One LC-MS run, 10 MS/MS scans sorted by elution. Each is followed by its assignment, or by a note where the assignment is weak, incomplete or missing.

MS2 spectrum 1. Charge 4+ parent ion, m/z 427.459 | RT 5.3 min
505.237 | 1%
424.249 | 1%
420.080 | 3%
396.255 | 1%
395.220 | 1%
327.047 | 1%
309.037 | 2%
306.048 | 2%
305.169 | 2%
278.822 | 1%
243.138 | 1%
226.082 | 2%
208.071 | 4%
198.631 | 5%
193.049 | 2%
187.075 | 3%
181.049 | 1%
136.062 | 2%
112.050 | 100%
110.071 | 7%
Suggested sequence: [TMT6plex]-GHQGAHQEQGRDSA 60%
Precursor neutral mass: 1705.807 Da
Annotated peaks: y5 (505.237); b2 (424.249); b4 2+ (305.169); a2 (396.255); imm H (110.071)

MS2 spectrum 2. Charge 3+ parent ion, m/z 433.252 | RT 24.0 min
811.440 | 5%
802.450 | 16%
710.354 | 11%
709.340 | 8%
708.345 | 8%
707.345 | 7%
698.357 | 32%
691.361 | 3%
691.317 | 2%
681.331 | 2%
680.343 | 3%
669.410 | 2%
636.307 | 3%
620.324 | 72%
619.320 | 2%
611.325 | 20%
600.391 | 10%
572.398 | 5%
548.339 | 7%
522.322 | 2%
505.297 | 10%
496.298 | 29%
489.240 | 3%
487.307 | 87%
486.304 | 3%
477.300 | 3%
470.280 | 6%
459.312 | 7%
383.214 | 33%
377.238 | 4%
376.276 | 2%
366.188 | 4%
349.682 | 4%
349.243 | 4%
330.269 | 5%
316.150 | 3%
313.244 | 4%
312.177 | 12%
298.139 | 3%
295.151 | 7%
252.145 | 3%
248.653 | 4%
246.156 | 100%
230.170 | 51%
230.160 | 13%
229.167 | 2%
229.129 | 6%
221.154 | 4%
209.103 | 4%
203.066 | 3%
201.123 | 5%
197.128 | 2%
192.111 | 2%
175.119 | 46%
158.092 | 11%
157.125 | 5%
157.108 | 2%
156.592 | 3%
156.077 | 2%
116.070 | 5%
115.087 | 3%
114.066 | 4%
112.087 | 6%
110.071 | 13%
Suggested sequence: K[TMT6plex]ELSDIAHR 90% / [TMT6plex]-KELSDIAHR 5%
The peaks do not settle the modification site.
Elemental formula: C53[13C]4H97N16[15N]O17
Explained intensity: 59%
Bond coverage: 7 of 8
Precursor neutral mass: 1296.734 Da
Annotated peaks for the leading candidate: y1 (175.119); y2 (312.177); y2 2+ (156.592); y3 (383.214); y3 2+ (192.111); y4 (496.298); y4 2+ (248.653); y5 (611.325); y6 (698.357); y6 2+ (349.682); y7 (811.440); b2 (487.307); b3 (600.391); b5 (802.450); y1-H2O (157.108); y1-NH3 (158.092); y2-NH3 (295.151); y3-NH3 (366.188); y6-H2O (680.343); y6-NH3 (681.331); b2-NH3 (470.280); b4-H2O (669.410); a1 (330.269); a2 (459.312); a3 (572.398); internal LS (201.123); internal SD (203.066); internal AH (209.103); internal LSD-H2O (298.139); internal LSD (316.150); imm H (110.071); imm R-NH3 (112.087); tag ion (230.170)

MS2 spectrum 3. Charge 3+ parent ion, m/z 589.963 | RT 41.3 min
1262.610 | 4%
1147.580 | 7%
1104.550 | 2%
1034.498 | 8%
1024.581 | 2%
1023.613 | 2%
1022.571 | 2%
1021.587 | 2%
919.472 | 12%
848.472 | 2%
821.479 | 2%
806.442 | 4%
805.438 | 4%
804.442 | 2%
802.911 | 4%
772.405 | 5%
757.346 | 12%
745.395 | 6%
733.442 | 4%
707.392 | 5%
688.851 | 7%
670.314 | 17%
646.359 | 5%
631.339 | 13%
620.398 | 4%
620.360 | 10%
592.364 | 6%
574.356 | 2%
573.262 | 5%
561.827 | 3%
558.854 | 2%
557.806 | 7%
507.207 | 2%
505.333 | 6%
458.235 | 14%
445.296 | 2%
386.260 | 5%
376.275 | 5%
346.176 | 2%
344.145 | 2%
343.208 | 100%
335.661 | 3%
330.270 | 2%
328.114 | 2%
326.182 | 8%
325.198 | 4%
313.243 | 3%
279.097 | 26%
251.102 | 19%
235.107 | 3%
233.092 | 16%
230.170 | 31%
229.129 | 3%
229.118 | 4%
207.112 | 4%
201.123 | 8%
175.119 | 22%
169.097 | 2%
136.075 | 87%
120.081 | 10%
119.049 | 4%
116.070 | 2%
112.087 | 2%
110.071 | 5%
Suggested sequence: YDLDFK[TMT6plex]SPDDPAR 99%
Elemental formula: C76[13C]4H119N18[15N]O26
Explained intensity: 78%
Bond coverage: 11 of 12
Species: Mus musculus
Precursor neutral mass: 1766.867 Da
Annotated peaks: y1 (175.119); y3 (343.208); y4 (458.235); y5 (573.262); y6 (670.314); y6 2+ (335.661); y7 (757.346); y8 2+ (557.806); y9 2+ (631.339); y10 2+ (688.851); y11 2+ (745.395); y12 2+ (802.911); b2 (279.097); b4 (507.207); y2-NH3 (229.129); y3-H2O (325.198); y3-NH3 (326.182); a2 (251.102); internal PA (169.097); internal DL-CO (201.123); internal DL (229.118); internal PDD (328.114); internal DLD (344.145); internal K[TMT6plex]S (445.296); internal FK[TMT6plex] (505.333); internal FK[TMT6plex]S-H2O (574.356); internal FK[TMT6plex]S (592.364); internal DFK[TMT6plex] (620.360); internal DFK[TMT6plex]S (707.392); internal LDFK[TMT6plex] (733.442); imm R-NH3 (112.087); imm F (120.081); imm Y (136.075); tag ion (230.170)

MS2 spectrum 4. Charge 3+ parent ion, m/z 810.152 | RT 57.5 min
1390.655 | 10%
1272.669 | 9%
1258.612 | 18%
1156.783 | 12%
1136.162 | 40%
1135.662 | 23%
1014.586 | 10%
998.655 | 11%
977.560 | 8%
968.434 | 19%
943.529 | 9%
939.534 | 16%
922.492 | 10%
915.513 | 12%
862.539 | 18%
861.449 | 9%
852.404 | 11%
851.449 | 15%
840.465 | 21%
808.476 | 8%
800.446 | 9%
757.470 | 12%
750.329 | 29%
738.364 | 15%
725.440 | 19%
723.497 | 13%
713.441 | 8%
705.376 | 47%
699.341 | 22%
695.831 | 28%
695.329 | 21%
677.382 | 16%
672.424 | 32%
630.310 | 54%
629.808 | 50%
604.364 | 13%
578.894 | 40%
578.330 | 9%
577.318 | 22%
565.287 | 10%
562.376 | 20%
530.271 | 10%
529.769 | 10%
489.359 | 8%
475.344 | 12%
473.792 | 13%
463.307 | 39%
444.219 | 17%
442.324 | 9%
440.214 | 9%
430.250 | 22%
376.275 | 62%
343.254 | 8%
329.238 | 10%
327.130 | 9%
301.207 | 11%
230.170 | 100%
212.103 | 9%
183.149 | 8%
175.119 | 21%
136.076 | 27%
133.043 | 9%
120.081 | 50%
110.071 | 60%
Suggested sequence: [TMT6plex]-AEFQPLVEEPK[TMT6plex]NLVK[TMT6plex] 99%
Elemental formula: C104[13C]12H189N22[15N]3O30
Explained intensity: 35%
Bond coverage: 9 of 14
Species: Mus musculus
Precursor neutral mass: 2427.434 Da
Cleavage: one end was not made by the enzyme
Annotated peaks: y1 (376.275); y2 (475.344); y6 (1156.783); y6 2+ (578.894); y9 2+ (757.470); y11 2+ (862.539); b1 (301.207); b2 (430.250); b3 (577.318); b4 (705.376); b6 (915.513); b7 (1014.586); b9 (1272.669); b13 2+ (977.560); a4 (677.382); imm F (120.081); tag ion (230.170)

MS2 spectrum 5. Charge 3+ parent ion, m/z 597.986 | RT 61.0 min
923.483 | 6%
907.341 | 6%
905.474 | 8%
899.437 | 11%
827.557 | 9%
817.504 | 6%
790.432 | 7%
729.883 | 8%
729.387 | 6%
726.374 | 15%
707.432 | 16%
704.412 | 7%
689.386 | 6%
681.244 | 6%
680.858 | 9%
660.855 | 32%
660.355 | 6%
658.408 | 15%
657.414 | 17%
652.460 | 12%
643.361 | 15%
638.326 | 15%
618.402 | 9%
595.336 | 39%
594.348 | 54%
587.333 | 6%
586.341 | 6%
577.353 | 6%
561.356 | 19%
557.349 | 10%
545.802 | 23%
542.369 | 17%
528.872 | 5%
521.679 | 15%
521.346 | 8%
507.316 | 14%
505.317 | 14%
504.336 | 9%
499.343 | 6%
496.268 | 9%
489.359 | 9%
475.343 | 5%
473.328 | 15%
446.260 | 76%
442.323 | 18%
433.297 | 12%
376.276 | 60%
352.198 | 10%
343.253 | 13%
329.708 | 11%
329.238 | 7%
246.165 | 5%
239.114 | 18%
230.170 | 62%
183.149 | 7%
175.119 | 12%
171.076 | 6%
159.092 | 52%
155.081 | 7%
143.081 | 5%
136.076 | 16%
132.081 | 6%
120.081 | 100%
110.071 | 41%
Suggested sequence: THITNAFNWLSMK[TMT6plex] 99%
Elemental formula: C79[13C]4H127N20[15N]O21S
Explained intensity: 42%
Bond coverage: 8 of 12
Species: Mus musculus
Precursor neutral mass: 1790.936 Da
Annotated peaks: y1 (376.276); y2 (507.316); y3 (594.348); y4 (707.432); b2 (239.114); b3 (352.198); b6 (638.326); b8 (899.437); imm H (110.071); imm F (120.081); imm W (159.092); tag ion (230.170)

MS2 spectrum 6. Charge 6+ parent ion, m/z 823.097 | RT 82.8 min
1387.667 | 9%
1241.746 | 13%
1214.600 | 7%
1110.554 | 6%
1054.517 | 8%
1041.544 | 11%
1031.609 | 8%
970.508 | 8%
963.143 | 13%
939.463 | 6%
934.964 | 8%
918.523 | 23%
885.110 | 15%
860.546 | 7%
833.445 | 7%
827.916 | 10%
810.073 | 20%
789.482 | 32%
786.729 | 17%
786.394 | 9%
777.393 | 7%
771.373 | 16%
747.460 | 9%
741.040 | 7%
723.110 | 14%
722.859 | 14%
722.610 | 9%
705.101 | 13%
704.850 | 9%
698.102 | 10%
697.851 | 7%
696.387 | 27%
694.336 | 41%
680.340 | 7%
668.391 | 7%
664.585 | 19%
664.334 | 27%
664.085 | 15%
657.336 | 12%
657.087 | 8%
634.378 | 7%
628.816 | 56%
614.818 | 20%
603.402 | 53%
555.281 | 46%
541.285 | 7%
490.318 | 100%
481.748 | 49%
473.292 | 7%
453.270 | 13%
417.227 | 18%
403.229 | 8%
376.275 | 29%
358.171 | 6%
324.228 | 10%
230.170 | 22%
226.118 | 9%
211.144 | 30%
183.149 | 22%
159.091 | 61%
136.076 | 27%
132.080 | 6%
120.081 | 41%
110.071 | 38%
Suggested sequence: [TMT6plex]-ELSHHEFFMPGLVDTHIHAPQYAFAGSNVDLPLLEWLNK[TMT6plex] isolated at M+2 98%
Elemental formula: C224[13C]8H342N54[15N]2O61S
Explained intensity: 78%
Bond coverage: 22 of 38
Precursor neutral mass: 4932.538 Da (M+2 peak)
Annotated peaks: y1 (376.275); y2 (490.318); y3 (603.402); y4 (789.482); y5 (918.523); y6 (1031.609); y8 (1241.746); b4 (696.387); b5 (833.445); b5 2+ (417.227); b6 2+ (481.748); b7 2+ (555.281); b8 2+ (628.816); b9 (1387.667); b9 2+ (694.336); b11 2+ (771.373); b12 2+ (827.916); b14 2+ (934.964); b17 2+ (1110.554); b18 3+ (786.394); b19 2+ (1214.600); b19 3+ (810.073); b21 3+ (885.110); b22 3+ (939.463); b23 3+ (963.143); y2-NH3 (473.292); a4 (668.391); internal LP-CO (183.149); internal LP (211.144); internal PQ (226.118); internal LPL (324.228); internal GSNV (358.171); internal PLLE (453.270); imm H (110.071); imm F (120.081); imm Y (136.076); imm W (159.091); tag ion (230.170); b18 3+ iso1 (786.729)

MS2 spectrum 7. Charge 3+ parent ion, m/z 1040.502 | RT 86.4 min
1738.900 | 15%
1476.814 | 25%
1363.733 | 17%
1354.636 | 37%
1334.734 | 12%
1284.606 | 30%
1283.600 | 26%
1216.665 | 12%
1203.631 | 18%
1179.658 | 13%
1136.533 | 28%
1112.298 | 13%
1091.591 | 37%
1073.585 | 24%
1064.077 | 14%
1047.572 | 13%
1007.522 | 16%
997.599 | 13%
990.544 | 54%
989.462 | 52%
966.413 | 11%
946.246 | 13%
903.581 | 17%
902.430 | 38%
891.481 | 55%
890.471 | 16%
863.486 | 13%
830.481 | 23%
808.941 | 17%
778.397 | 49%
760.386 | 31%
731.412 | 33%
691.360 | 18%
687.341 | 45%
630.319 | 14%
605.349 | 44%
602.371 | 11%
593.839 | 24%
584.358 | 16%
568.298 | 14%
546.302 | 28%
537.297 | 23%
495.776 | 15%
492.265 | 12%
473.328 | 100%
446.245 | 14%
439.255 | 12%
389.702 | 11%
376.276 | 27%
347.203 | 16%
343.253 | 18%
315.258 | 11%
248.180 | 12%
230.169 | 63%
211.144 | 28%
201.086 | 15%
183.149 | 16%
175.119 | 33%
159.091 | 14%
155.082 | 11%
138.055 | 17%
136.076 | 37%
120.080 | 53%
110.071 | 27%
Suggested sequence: [TMT6plex]-TMTQSLVTLAEDN[Deamidated]MAFFSSQGPGETAR 55% / [TMT6plex]-TMTQSLVTLAEDNMAFFSSQGPGETAR isolated at M+1 35%
Deamidation and a 13C precursor both add about 1 Da.
Species: Mus musculus
Precursor neutral mass: 3118.484 Da
Annotated peaks for the leading candidate: y1 (175.119); y3 (347.203); y6 (630.319); y7 (687.341); y9 (902.430); y10 (989.462); y11 (1136.533); y12 (1283.600); y13 (1354.636); b4 (691.360); b5 (778.397); b6 (891.481); b7 (990.544); b8 (1091.591); b5-H2O (760.386); b8-H2O (1073.585); a6 (863.486); imm F (120.080); tag ion (230.169); y12 iso1 (1284.606)

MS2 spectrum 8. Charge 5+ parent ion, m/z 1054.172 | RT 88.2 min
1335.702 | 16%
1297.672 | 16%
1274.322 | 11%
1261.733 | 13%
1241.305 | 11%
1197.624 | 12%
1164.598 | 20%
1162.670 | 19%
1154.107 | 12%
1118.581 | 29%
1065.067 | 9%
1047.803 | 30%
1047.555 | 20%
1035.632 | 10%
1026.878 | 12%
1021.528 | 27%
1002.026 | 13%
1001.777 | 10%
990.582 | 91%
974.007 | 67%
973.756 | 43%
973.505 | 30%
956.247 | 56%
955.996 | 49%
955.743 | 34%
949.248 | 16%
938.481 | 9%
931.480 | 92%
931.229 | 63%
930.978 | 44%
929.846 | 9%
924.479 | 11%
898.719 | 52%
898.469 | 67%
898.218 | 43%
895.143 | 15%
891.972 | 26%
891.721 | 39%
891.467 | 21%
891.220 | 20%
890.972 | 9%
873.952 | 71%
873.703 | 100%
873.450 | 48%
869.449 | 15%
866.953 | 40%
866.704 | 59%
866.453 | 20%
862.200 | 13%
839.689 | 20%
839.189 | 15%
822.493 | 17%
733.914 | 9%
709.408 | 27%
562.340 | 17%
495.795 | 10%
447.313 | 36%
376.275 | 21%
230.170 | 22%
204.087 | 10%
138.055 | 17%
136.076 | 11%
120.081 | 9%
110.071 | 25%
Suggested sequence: [TMT6plex]-QYQAAYEQELK[TMT6plex]DDLK[TMT6plex]GDLSGHFEHVMVALVTAPALFDAK[TMT6plex] isolated at M+2 85%
Elemental formula: C228[13C]16H379N53[15N]4O69S
Explained intensity: 21%
Bond coverage: 11 of 38
Species: Mus musculus
Precursor neutral mass: 5265.824 Da (M+2 peak)
Annotated peaks: y1 (376.275); y2 (447.313); y3 (562.340); y4 (709.408); y5 (822.493); y7 (990.582); y7 2+ (495.795); y9 (1162.670); y10 (1261.733); b17 3+ (895.143); b23 3+ (1118.581); b28 3+ (1297.672); imm H (110.071); imm F (120.081); imm Y (136.076); tag ion (230.170)

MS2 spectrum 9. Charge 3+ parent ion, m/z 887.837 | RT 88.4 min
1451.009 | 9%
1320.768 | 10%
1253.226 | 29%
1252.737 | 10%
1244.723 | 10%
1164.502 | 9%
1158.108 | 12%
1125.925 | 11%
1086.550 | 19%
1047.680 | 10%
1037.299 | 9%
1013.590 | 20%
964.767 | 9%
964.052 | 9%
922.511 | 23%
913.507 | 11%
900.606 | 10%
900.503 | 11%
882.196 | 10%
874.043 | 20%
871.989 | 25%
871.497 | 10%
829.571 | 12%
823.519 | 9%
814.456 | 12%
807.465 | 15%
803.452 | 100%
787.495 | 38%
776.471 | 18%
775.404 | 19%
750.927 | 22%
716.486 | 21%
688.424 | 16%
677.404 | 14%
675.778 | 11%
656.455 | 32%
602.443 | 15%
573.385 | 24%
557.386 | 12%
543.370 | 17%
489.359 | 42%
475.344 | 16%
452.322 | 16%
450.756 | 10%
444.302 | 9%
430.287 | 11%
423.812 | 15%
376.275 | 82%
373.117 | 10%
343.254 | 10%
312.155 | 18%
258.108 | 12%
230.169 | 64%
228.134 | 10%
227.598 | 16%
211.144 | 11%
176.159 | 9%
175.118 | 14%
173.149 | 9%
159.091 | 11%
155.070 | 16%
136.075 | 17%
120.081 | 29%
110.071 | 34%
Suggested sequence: [TMT6plex]-LTIMDPLQEAN[Deamidated]GTFALNLLK[TMT6plex] 90%
Elemental formula: C115[13C]8H203N25[15N]2O35S
Explained intensity: 40%
Bond coverage: 15 of 19
Species: Mus musculus
Precursor neutral mass: 2660.489 Da
Annotated peaks: y1 (376.275); y2 (489.359); y3 (602.443); y4 (716.486); y5 (829.571); y6 (900.606); y7 (1047.680); y10 (1320.768); b1 (343.254); b2 (444.302); b3 (557.386); b4 (688.424); b5 (803.452); b6 (900.503); b7 (1013.590); imm F (120.081); tag ion (230.169)

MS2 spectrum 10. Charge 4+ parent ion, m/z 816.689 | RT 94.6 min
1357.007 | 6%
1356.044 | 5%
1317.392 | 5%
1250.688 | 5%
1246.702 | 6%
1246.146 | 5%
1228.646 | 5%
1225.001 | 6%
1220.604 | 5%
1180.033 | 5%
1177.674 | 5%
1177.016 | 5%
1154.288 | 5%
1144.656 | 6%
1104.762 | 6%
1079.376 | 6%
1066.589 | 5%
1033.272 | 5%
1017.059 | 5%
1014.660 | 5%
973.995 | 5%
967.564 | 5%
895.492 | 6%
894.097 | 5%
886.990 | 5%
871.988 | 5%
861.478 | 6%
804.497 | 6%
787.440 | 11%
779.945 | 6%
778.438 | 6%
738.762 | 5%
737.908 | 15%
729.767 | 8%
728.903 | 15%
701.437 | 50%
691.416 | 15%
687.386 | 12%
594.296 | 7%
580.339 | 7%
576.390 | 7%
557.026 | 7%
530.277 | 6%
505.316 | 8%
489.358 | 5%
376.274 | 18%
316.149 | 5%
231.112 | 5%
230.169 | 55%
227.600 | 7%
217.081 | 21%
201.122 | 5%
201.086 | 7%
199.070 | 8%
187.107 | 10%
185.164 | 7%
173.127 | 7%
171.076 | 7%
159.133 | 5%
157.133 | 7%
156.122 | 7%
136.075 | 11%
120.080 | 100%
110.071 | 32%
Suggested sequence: [TMT6plex]-K[TMT6plex]VN[Deamidated]AEGTVDTVFSEVC[Carbamidomethyl]TYLDSLK[TMT6plex] 90%
Elemental formula: C136[13C]12H238N29[15N]3O47S
Explained intensity: 46%
Bond coverage: 11 of 22
Species: Mus musculus
Precursor neutral mass: 3262.727 Da
Annotated peaks: y1 (376.274); y2 (489.358); y3 (576.390); y4 (691.416); y5 (804.497); y6 (967.564); y8 (1228.646); b7 2+ (580.339); b9 2+ (687.386); b10 2+ (737.908); b11 2+ (787.440); b10-H2O 2+ (728.903); b11-H2O 2+ (778.438); b13-H2O 2+ (895.492); internal TVD (316.149); imm F (120.080); imm Y (136.075); tag ion (230.169)

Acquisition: The analysed material came from Mus musculus. Sample conditions: strain: C57BL/6N; sex: male and female mixed in TMT set. Cleavage enzyme: trypsin. These are HCD spectra acquired on Orbitrap Exploris 240.